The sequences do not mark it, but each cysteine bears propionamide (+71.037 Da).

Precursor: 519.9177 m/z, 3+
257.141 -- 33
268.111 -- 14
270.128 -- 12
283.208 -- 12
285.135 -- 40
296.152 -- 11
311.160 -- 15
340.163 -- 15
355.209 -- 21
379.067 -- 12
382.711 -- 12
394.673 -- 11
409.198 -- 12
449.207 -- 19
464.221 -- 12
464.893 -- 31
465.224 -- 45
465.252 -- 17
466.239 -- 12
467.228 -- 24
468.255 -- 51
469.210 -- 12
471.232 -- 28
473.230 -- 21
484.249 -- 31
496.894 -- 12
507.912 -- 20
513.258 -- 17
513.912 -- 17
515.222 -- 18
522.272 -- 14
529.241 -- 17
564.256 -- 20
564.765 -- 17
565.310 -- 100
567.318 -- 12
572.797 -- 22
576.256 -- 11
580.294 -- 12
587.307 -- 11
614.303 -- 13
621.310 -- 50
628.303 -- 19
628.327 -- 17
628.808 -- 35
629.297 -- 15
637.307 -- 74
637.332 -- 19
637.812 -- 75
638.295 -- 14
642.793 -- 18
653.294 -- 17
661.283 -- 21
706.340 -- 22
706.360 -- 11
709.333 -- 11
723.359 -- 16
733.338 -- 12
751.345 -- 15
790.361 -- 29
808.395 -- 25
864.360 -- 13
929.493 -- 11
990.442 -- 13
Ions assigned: 257.141 (a2); 285.135 (b2); 311.160 (y5++); 355.209 (y3); 464.221 (y7-NH3++); 466.239 (y4-H2O); 467.228 (y4-NH3); 469.210 (b7++); 484.249 (y4); 513.258 (y8-H2O++); 513.912 (prec-H2O+++); 515.222 (b4); 522.272 (y8++); 614.303 (b5); 621.310 (y5); 628.303 (y10-H2O++); 637.307 (y10++); 637.812 (y10++ isotope); 723.359 (a6); 733.338 (b6-H2O); 751.345 (b6); 790.361 (y6-NH3)
Peptide: FHTEVHWHEAHK (99%)
Monoisotopic mass: 1556.7273 Da; Precursor error: +2.5 ppm; Share of listed intensity explained: 40%; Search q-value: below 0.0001; Order taken from the database: F1-H2, T3-E4, A10-K12

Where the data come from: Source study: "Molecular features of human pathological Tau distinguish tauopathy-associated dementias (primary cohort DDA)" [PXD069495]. The material is from Homo sapiens. Sample conditions: material: cerebral cortex; clinical group: chronic traumatic encephalopathy; extract: sarkosyl-insoluble fraction. Digestion was done with trypsin. Instrument of acquisition: timsTOF Pro.